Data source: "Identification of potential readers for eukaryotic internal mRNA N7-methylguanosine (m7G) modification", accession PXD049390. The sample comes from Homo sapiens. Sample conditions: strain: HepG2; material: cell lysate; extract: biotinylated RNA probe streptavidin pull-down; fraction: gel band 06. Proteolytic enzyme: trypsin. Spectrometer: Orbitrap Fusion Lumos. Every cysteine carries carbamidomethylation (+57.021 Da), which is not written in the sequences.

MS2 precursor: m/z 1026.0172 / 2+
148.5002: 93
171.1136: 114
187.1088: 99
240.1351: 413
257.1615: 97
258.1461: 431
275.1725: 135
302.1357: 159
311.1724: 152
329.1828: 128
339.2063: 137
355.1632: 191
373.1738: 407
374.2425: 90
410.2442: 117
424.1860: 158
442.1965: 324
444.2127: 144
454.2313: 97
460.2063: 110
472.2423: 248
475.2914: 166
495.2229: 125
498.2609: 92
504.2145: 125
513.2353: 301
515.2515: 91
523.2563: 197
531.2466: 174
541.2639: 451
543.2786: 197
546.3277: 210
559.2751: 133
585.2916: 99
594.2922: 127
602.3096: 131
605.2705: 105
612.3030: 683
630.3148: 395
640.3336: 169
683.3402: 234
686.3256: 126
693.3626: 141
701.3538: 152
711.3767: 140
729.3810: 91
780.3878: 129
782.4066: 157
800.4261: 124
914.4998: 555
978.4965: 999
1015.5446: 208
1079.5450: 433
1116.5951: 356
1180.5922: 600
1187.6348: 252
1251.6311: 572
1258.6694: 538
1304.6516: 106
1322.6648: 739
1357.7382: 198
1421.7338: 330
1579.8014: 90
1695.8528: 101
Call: VASVDSAVAATTPTSM[+15.9949]ATVQK 0.99
Modified residues: oxidation on M16
Chemical formula: C85H147N23O33S
Bond coverage: 15 of 20
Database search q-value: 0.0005
Taxon: Homo sapiens
Fragment ions:
148.5002: 93 "?"
171.1136: 114 "b2"
187.1088: 99 "int. SV"
240.1351: 413 "b3-H2O"
257.1615: 97 "y2-H2O"
258.1461: 431 "b3"
275.1725: 135 "y2"
302.1357: 159 "int. SVD"
311.1724: 152 "int. TVQ-H2O"
329.1828: 128 "int. TVQ"
339.2063: 137 "b4-H2O"
355.1632: 191 "?"
373.1738: 407 "int. ASVD"
374.2425: 90 "y3"
410.2442: 117 "?"
424.1860: 158 "?"
442.1965: 324 "?"
444.2127: 144 "?"
454.2313: 97 "b5-H2O"
460.2063: 110 "?"
472.2423: 248 "b5"
475.2914: 166 "y4"
495.2229: 125 "?"
498.2609: 92 "?"
504.2145: 125 "int. PTSM[+15.9949]A"
513.2353: 301 "?"
515.2515: 91 "?"
523.2563: 197 "?"
531.2466: 174 "?"
541.2639: 451 "b6-H2O"
543.2786: 197 "?"
546.3277: 210 "y5"
559.2751: 133 "b6"
585.2916: 99 "?"
594.2922: 127 "?"
602.3096: 131 "?"
605.2705: 105 "?"
612.3030: 683 "b7-H2O"
630.3148: 395 "b7"
640.3336: 169 "?"
683.3402: 234 "?"
686.3256: 126 "?"
693.3626: 141 "y6"
701.3538: 152 "?"
711.3767: 140 "y14^2"
729.3810: 91 "b8"
780.3878: 129 "?"
782.4066: 157 "b9-H2O"
800.4261: 124 "b9"
914.4998: 555 "y9-CH4SO"
978.4965: 999 "y9"
1015.5446: 208 "y10-CH4SO"
1079.5450: 433 "y10"
1116.5951: 356 "y11-CH4SO"
1180.5922: 600 "y11"
1187.6348: 252 "y12-CH4SO"
1251.6311: 572 "y12"
1258.6694: 538 "y13-CH4SO"
1304.6516: 106 "y13-H2O"
1322.6648: 739 "y13"
1357.7382: 198 "y14-CH4SO"
1421.7338: 330 "y14"
1579.8014: 90 "y16"
1695.8528: 101 "?"